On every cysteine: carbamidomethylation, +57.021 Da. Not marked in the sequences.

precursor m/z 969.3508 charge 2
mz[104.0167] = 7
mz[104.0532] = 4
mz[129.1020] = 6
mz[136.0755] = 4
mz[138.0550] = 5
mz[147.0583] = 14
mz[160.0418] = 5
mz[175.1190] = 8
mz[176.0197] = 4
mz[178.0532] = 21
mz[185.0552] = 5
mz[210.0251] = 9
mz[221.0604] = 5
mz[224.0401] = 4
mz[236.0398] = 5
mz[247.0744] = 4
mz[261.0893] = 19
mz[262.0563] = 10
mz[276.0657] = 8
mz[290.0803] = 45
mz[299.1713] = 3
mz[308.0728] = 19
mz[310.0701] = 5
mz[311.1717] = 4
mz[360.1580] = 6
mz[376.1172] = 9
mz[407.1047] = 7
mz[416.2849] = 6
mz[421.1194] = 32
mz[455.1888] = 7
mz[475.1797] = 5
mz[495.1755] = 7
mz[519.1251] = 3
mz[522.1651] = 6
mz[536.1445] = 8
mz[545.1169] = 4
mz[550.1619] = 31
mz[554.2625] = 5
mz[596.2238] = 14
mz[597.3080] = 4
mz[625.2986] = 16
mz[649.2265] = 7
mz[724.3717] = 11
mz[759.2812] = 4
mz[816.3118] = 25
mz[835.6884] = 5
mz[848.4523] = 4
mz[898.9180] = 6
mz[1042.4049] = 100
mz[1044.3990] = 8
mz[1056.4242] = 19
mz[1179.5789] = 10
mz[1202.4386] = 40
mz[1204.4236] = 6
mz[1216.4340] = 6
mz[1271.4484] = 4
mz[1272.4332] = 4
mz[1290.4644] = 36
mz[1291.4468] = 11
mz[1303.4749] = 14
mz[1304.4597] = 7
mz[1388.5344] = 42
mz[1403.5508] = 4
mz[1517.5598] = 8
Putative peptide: unknown
Measured neutral mass: 1936.687 Da

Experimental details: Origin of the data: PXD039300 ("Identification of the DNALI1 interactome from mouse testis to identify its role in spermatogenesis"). Derived from Mus musculus. Recorded for this sample: material: testis; genotype: Dnali1 knockout; treatment: anti-DNALI1 immunoprecipitation; extract: anti-DNALI1 immunoprecipitate; method: Orbitrap Fusion HCD DDA. Proteins were cut into peptides with trypsin. These are deconvoluted peaks, so an ion of higher charge, the precursor included, can appear at its 1+ m/z.